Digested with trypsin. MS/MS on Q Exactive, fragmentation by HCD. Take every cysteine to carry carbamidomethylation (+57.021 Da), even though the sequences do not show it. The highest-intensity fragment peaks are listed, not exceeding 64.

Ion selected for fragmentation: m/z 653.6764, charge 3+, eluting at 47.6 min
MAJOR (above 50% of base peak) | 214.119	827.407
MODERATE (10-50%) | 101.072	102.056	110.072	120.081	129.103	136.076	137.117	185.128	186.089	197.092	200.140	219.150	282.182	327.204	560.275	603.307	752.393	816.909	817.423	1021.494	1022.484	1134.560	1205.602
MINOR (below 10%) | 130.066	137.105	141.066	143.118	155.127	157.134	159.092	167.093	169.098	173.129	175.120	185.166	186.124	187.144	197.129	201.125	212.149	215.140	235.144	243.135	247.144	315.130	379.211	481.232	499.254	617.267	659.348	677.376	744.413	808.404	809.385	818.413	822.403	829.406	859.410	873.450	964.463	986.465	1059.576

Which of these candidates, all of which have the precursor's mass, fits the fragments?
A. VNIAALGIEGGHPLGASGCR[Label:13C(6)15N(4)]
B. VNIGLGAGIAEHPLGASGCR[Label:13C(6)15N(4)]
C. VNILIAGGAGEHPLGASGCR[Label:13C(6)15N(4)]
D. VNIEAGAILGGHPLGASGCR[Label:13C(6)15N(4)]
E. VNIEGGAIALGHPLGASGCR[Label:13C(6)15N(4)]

The peptide is VNIEGGAIALGHPLGASGCR[Label:13C(6)15N(4)] (E). Counting the matched b and y ions gives 9 for A, 8 for B, 8 for C, 10 for D and 13 for E.

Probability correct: 99%
Matched peaks: 185.128 -> y1+, 617.267 -> y6+, 827.407 -> y8+, 964.463 -> y9+, 1021.494 -> y10+, 1134.560 -> y11+, 1205.602 -> y12+, 603.307 -> y12++, 752.393 -> y16++, 816.909 -> y17++, 873.450 -> y18++, 214.119 -> b2+, 327.204 -> b3+, 809.385 -> y8-H2O+, 197.092 -> b2-NH3+, 808.404 -> b9-NH3+, 186.124 -> a2+, 186.089 -> internal GGA, 215.140 -> internal IE-CO, 243.135 -> internal IE, 315.130 -> internal EGGA, 379.211 -> internal ALGH, 102.056 -> imm. E, 110.072 -> imm. H